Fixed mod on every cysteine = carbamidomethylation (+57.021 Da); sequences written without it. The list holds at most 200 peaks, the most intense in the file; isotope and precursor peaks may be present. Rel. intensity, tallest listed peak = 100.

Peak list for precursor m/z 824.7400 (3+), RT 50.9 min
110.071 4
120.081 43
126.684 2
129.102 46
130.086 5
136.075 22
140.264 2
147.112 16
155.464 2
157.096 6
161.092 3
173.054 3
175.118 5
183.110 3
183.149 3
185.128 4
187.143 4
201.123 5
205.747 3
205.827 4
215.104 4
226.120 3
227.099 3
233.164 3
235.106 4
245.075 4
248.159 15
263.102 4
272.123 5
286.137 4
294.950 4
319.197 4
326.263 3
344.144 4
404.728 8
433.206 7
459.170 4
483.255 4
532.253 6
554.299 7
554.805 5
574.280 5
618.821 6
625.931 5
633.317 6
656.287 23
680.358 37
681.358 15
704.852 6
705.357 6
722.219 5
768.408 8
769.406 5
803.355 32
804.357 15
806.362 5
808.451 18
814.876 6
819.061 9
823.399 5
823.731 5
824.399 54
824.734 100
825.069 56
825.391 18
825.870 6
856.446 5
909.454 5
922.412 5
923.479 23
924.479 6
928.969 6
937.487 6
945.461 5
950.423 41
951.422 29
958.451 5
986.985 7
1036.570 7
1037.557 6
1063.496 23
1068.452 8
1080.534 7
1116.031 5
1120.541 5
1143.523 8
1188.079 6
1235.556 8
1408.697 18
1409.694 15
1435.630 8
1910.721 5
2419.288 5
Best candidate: (ac)-GVDDLDFFIGDEAIDKPTYATK (prob. 90%)
Modified residues: acetylation on the N-terminus
Formula: C112H166N24O39
Calculated mass: 2471.1744 Da
Error: +9.6 ppm
Protein's organism: Homo sapiens
Identified fragments: 147.112 -> y1+; 248.159 -> y2+; 319.197 -> y3+; 680.358 -> y6+; 808.451 -> y7+; 404.728 -> y7++; 923.479 -> y8+; 1036.570 -> y9+; 554.299 -> y10++; 618.821 -> y11++; 1408.697 -> y13+; 704.852 -> y13++; 945.461 -> b17++; 129.102 -> y1-H2O+; 130.086 -> y1-NH3+; 286.137 -> a3+; 819.061 -> precursor-NH3+++; 824.734 -> precursor+++; 344.144 -> DDL internal; 433.206 -> FIGD internal; 459.170 -> DDLD internal; 120.081 -> imm(F); 136.075 -> imm(Y); 554.805 -> y10++ isotope; 681.358 -> y6+ isotope; 705.357 -> y13++ isotope; 825.069 -> precursor+++ isotope; 924.479 -> y8+ isotope; 1409.694 -> y13+ isotope

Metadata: Biological source: Homo sapiens. The digestion used trypsin. The spectra were recorded with HCD fragmentation.